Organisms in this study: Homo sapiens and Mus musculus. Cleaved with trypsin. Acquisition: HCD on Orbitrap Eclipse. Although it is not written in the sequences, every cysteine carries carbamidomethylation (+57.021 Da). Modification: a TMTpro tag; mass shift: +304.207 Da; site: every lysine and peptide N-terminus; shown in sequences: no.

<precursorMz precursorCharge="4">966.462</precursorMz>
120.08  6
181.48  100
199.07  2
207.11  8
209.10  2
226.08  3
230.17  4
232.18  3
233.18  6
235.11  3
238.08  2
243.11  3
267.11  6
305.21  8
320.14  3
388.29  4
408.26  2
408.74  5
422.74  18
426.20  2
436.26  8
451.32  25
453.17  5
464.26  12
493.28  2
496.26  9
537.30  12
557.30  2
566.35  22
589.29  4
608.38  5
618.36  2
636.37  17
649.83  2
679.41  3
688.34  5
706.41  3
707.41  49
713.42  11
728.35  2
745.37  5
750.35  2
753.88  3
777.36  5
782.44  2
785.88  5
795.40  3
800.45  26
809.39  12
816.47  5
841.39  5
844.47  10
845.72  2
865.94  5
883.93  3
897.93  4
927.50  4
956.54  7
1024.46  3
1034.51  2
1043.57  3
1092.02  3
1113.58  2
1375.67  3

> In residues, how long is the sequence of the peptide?
Residue count: 28.

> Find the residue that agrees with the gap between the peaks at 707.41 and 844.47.
The observed gap, 137.06, agrees with the residue mass of histidine (H), 137.06.

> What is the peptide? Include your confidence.
  MTVAHM(+15.99)WFDNQIHEADTTENQSGVSFDK	almost certain, 99%

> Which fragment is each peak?
imm(F) 120.08, int. SF-CO 207.11, int. AH 209.10, int. SF 235.11, int. NQ 243.11, int. HE 267.11, tag ion 305.21, a1 408.26, b5 2+ 422.74, b1 436.26, y1 451.32, int. HEAD 453.17, b6 2+ 496.26, b2 537.30, y2 566.35, b7 2+ 589.29, a3 608.38, b3-H2O 618.36, b3 636.37, a4 679.41, b4 707.41, y3 713.42, b10 2+ 777.36, y4-H2O 782.44, y4 800.45, a5 816.47, b11 2+ 841.39, b5 844.47, b12 2+ 897.93, b6-CH4SO 927.50, y6 956.54, y7 1043.57, b7-CH4SO 1113.58, b9-CH4SO 1375.67